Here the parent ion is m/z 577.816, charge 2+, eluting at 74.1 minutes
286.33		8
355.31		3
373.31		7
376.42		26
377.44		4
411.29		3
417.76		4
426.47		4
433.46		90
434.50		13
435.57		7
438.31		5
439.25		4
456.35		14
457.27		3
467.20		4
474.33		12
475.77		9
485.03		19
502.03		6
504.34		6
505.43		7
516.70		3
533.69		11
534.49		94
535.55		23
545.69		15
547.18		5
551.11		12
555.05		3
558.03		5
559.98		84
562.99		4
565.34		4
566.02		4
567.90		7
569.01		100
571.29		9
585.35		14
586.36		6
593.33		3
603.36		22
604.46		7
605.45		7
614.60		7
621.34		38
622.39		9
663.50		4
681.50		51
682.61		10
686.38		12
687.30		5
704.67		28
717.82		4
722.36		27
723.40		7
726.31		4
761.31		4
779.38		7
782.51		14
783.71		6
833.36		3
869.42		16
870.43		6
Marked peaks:
| m/z | ion |
|---|---|
| 376.42 | y(1) |
| 433.46 | y(2) |
| 534.49 | y(3) |
| 681.50 | y(4) |
| 782.51 | y(5) |
| 869.42 | y(6) |
| 485.03 | y(7)(2+) |
| 286.33 | b(3) |
| 373.31 | b(4) |
| 474.33 | b(5) |
| 621.34 | b(6) |
| 722.36 | b(7) |
| 779.38 | b(8) |
| 663.50 | y(4)-18 |
| 355.31 | b(4)-18 |
| 456.35 | b(5)-18 |
| 603.36 | b(6)-18 |
| 569.01 | parent-18(2+) |
| 377.44 | y(1)+i |
| 434.50 | y(2)+i |
| 457.27 | b(5)-18+i |
| 535.55 | y(3)+i |
| 604.46 | b(6)-18+i |
| 622.39 | b(6)+i |
| 682.61 | y(4)+i |
| 723.40 | b(7)+i |
| 870.43 | y(6)+i |
Proposed sequence: GEVSTFTGK[+229.1629] [0.99]
Molecular formula: C48[13C]4H84N11[15N]O17 | Calculated mass: 1153.6182 Da | Matched intensity: 66% | Protein match: Malectin (Mlec, Q6ZQI3) | Position in protein: 181-189 | Residues whose order the peaks leave open: G1-E2

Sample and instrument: Species: Mus musculus. Lysate methanol-precipitated, dissolved in urea, reduced with TCEP, alkylated with iodoacetamide, biotinylated proteins enriched on streptavidin beads, trypsin digested, TMT labeled and pooled; EASY PepMap RSLC C18 nanoLC on Orbitrap Fusion Tribrid. Sample conditions: strain: C2C12; material: myoblast cells; treatment: APEX-galectin-1 proximity labeling; extract: streptavidin enrichment of biotinylated proteins. The proteins had been digested by trypsin. The spectra come from Orbitrap Fusion, and fragmentation was by CID. Fragment masses are of low resolution, good to about 0.5 m/z.